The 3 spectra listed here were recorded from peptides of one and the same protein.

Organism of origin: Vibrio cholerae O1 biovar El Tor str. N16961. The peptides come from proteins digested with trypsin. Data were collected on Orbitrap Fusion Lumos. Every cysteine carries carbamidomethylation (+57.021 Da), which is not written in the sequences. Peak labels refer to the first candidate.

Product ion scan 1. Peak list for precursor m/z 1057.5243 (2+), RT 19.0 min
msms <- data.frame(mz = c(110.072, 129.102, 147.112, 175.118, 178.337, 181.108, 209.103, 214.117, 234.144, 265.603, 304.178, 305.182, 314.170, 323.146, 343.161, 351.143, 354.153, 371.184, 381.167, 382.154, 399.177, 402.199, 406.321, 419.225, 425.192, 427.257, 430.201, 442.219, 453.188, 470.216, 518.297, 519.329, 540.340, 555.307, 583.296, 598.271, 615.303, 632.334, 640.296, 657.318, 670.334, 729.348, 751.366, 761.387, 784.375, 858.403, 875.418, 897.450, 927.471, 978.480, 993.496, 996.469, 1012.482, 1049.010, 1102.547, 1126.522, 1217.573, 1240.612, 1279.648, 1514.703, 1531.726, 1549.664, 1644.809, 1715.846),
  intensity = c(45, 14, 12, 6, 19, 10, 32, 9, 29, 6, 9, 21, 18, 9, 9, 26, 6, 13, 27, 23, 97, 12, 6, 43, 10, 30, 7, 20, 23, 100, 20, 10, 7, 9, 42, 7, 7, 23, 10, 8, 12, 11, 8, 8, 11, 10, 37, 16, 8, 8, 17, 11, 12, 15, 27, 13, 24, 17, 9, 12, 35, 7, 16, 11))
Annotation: {"b4": 470.216, "b3": 399.177, "H immonium": 110.072, "y4": 419.225, "b5": 583.296, "y8": 875.418, "y14": 1531.726, "internal-HA": 209.103, "y2": 234.144, "b3-H2O": 381.167, "y10": 1102.547, "y11": 1217.573, "y6": 632.334, "b3-NH3": 382.154, "b4-NH3": 453.188, "y3": 305.182, "y5": 518.297, "a4": 442.219, "y15": 1644.809, "b8": 897.450, "precursor-NH3 2+": 1049.010, "y1-H2O": 129.102, "b10": 1126.522, "a3": 371.184, "b9": 1012.482, "y4-NH3": 402.199, "y14-NH3": 1514.703, "y1": 147.112, "b6": 670.334, "y16": 1715.846, "b7": 784.375, "internal-HA-CO": 181.108, "y8-NH3": 858.403, "internal-NHA": 323.146, "internal-NLD": 343.161, "internal-NV": 214.117, "y7": 761.387, "y12-NH3 2+": 657.318, "y6-NH3": 615.303}
Possible peptides:
- FNHAISNLDNINENVNASK: 90%

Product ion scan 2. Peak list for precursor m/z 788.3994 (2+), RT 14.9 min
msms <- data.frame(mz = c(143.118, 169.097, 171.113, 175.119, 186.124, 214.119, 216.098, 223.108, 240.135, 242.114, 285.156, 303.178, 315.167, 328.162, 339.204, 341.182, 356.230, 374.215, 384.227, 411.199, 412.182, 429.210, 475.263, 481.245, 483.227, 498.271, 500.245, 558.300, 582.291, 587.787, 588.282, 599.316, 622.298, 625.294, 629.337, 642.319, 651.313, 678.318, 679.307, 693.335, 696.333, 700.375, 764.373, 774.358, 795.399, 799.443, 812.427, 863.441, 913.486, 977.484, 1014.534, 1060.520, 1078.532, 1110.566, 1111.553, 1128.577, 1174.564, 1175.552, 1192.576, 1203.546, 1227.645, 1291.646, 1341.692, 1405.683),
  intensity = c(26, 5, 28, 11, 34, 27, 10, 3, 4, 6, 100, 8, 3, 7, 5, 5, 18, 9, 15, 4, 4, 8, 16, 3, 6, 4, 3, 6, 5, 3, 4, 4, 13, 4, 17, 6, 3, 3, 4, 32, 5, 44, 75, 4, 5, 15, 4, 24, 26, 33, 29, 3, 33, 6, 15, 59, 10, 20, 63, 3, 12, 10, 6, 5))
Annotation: {"b3": 285.156, "y7": 764.373, "y11": 1192.576, "y11-CH4SO": 1128.577, "y7-CH4SO": 700.375, "internal-VN-CO": 186.124, "y10": 1078.532, "y9": 977.484, "y6": 693.335, "y10-CH4SO": 1014.534, "b2": 171.113, "internal-VN": 214.119, "y9-CH4SO": 913.486, "a2": 143.118, "y8": 863.441, "y11-NH3": 1175.552, "a4": 356.230, "y6-CH4SO": 629.337, "y4": 475.263, "y8-CH4SO": 799.443, "b4": 384.227, "y5": 622.298, "y12-CH4SO": 1227.645, "y1": 175.119, "y12": 1291.646, "y11-H2O": 1174.564, "internal-NT": 216.098, "y3": 374.215, "y2": 303.178, "internal-NVNT": 429.210, "internal-NVN": 328.162, "y5-CH4SO": 558.300, "y13-CH4SO": 1341.692, "b7-NH3": 696.333, "b6-NH3": 582.291, "y13": 1405.683, "b8-NH3": 795.399, "b6": 599.316, "y11-NH3 2+": 588.282, "b8": 812.427, "b5": 498.271, "y11-H2O 2+": 587.787, "y10-H2O": 1060.520, "b5-NH3": 481.245, "internal-VNT": 315.167}
Possible peptides:
- AVNVNTNVAAM(ox)TAQR: 99%

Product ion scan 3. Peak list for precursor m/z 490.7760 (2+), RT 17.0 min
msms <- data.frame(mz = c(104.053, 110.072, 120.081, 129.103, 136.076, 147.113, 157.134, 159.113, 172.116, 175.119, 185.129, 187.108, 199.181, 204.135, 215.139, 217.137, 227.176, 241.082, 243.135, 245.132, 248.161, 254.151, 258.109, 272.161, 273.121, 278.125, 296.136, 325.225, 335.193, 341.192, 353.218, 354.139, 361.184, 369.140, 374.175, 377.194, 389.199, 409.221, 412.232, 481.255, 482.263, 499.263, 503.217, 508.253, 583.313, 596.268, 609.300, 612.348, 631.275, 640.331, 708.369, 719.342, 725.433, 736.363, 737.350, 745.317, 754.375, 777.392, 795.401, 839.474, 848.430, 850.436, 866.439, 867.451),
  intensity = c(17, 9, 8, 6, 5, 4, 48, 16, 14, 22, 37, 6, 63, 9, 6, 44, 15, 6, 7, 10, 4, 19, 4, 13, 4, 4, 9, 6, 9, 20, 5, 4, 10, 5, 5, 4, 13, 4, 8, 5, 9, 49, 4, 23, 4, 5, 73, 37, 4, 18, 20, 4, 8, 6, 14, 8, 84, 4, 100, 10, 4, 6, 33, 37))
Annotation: {"y7": 754.375, "a2": 199.181, "y8": 867.451, "y6": 640.331, "b2": 227.176, "y7-NH3": 737.350, "y4": 482.263, "y3": 335.193, "F immonium": 120.081, "y1-H2O": 129.103, "y8-NH3": 850.436, "y7-H2O": 736.363, "internal-NGT": 273.121, "y5": 583.313, "y1": 147.113, "y2": 248.161}
Possible peptides:
- LLNGTFSTK: 99%
Probably mixed in: MLEEQNLISAHGK (3+, m/z 490.59): y2 204.135, b2 245.132, y3 341.192, b3 374.175, y4 412.232, y5 499.263, b4 503.217, y6 612.348, b5 631.275, y7 725.433, b6 745.317, y8 839.474

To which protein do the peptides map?
Flagellin D (flaD, P0C6C6).

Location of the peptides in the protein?
AVNVNTNVAAMTAQR (2-16), LLNGTFSTK (137-145), FNHAISNLDNINENVNASK (315-333).

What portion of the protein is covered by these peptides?
Covered: 43 of 377 residues = 11%.